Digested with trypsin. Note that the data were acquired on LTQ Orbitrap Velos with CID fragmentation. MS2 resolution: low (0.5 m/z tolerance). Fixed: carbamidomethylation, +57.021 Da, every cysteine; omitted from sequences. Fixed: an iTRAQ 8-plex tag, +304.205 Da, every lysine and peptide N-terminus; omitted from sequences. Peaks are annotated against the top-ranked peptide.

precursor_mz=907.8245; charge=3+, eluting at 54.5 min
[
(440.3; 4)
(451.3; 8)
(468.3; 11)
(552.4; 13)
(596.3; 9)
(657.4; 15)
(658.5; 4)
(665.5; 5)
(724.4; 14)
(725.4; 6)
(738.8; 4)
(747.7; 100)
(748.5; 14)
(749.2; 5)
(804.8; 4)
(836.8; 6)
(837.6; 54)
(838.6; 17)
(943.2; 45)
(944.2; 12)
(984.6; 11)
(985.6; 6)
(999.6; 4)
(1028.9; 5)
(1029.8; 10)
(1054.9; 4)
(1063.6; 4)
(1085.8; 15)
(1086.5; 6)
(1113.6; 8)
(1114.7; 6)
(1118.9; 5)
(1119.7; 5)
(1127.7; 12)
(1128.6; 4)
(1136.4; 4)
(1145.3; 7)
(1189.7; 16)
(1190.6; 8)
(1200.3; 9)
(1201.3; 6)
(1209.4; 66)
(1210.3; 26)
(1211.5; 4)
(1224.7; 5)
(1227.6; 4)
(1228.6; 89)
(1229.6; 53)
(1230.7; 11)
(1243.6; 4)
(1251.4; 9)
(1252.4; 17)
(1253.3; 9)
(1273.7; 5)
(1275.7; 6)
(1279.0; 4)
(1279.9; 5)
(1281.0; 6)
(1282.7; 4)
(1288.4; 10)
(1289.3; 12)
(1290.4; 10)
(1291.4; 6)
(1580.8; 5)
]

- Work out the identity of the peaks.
  440.3 = a1, 451.3 = y1, 468.3 = b1, 552.4 = y2, 596.3 = b2, 665.5 = y3, 724.4 = b3, 725.4 = b3 13C, 747.7 = y11²⁺, 837.6 = y5, 838.6 = y5 13C, 943.2 = y14²⁺ or b13²⁺, 984.6 = b5, 985.6 = b5 13C, 999.6 = y15²⁺, 1063.6 = y16²⁺, 1085.8 = b16²⁺, 1113.6 = b6, 1114.7 = b6 13C, 1136.4 = b17²⁺, 1224.7 = y9, 1228.6 = b7, 1229.6 = b7 13C

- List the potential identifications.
    YQQLFEDIRGQSDTAITK (confidence 99%)

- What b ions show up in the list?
  b1, b2, b3, b5, b6, b7, b16 and b17.

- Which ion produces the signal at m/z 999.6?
  The signal at m/z 999.6 is annotated y15²⁺: the last 15 residues (LFEDIRGQSDTAITK), charge 2+.

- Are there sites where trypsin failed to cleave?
  Count: 1. Location: after R9.